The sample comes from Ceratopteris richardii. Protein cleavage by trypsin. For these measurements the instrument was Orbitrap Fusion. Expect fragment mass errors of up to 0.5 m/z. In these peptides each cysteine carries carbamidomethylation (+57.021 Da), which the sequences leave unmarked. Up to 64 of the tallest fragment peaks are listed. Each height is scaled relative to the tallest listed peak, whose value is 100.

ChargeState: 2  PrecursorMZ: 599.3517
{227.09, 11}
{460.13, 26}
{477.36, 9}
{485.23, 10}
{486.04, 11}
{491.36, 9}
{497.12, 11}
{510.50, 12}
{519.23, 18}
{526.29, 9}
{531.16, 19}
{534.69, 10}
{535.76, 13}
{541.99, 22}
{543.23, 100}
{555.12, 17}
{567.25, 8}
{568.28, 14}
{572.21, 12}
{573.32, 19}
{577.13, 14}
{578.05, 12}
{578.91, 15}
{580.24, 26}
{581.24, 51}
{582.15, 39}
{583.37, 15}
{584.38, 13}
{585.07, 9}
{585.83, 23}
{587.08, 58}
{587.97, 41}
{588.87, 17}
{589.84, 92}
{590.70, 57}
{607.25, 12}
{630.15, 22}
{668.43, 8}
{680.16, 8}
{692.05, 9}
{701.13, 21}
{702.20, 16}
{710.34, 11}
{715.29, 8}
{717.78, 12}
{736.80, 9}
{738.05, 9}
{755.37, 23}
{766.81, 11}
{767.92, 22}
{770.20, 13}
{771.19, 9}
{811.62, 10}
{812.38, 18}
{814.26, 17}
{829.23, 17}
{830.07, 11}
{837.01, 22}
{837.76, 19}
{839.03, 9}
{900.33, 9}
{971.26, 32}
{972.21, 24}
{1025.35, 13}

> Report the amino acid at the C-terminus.
Arginine, R.

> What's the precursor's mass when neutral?
Neutral mass = 2 × (m/z − 1.00728) = 1196.689 Da.

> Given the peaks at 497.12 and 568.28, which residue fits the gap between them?
Taking the difference yields 71.16, in agreement with alanine (A), residue mass 71.04.

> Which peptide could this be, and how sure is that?
  IIAAQAVADAVR [0.99]

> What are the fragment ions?
460.13 -> y4 | 531.16 -> y5 | 630.15 -> y6 | 701.13 -> y7 | 829.23 -> y8 | 900.33 -> y9 | 971.26 -> y10 | 543.23 -> y11²⁺ | 227.09 -> b2 | 497.12 -> b5 | 568.28 -> b6 | 830.07 -> y8+i | 972.21 -> y10+i

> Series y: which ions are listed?
y4, y5, y6, y7, y8, y9, y10 and y11.

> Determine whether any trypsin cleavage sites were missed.
Count: 0.

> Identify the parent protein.
T-complex protein 1 subunit delta (KP509_29G021200, A0A8T2R6W8), residues 29 to 40.

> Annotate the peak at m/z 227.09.
m/z 227.09 = b2; the first 2 residues (II), charge 1+.